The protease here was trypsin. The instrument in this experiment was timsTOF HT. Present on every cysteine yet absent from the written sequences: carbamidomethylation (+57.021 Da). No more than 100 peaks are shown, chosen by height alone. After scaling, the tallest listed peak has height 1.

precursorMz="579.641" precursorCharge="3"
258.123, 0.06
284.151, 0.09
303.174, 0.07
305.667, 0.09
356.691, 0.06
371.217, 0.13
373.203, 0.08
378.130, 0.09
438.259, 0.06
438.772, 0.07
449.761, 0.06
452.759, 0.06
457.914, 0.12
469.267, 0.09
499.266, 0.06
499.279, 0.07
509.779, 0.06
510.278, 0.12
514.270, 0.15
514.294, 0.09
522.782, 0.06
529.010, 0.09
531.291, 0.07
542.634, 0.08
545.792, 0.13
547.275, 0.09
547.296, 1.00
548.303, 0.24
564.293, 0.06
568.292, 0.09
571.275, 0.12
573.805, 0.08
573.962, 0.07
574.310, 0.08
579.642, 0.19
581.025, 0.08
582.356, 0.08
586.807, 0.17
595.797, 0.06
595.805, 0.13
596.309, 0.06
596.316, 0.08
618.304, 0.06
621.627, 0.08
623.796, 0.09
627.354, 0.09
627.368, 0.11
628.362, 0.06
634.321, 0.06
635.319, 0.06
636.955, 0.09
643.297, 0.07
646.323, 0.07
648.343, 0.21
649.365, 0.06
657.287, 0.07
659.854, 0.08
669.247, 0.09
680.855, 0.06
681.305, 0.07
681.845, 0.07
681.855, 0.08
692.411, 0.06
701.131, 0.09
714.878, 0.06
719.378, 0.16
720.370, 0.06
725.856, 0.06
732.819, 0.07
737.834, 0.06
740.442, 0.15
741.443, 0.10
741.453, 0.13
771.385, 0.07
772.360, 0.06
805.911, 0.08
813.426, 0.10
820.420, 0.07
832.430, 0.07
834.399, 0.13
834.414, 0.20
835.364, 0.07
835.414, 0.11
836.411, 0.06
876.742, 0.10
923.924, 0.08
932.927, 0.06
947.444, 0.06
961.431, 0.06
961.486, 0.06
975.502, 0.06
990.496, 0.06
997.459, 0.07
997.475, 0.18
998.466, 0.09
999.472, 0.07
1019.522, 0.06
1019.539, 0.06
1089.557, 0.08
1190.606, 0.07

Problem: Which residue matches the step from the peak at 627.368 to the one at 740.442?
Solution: The observed gap, 113.074, agrees with the residue mass of leucine or isoleucine (L/I), 113.084.

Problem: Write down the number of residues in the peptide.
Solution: It contains 14 residues.

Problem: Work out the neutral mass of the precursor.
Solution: 1735.901 Da, found by subtracting 1.00728 from the m/z and multiplying the difference by 3.

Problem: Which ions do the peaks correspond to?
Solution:
y2: 303.174
y4: 547.296
y5: 648.343
y6: 719.378
y7: 834.414
y8: 997.475
y11^2: 680.855
b4: 514.270
b5: 627.368
b6: 740.442
b8^2: 509.779
b9: 1089.557
b10: 1190.606
b10^2: 595.805
y9-NH3^2: 547.275
b5-NH3^2: 305.667
b10-H2O^2: 586.807
p-NH3^3: 573.962
p^3: 579.642
internal-FTHI: 499.266
y4 13C: 548.303
b10^2 13C: 596.309
b6 13C: 741.443
y7 13C: 835.414
y7 13C2: 836.411

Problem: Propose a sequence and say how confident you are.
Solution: KFTHILYDATPFQR
Est. probability: 99%

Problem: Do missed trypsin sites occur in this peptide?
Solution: Cleavage was missed after K1, for a total of 1.

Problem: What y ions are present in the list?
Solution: y2, y4, y5, y6, y7, y8 and y11.

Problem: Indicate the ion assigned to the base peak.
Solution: m/z 547.296 is y4: the last 4 residues (PFQR), charge 1+.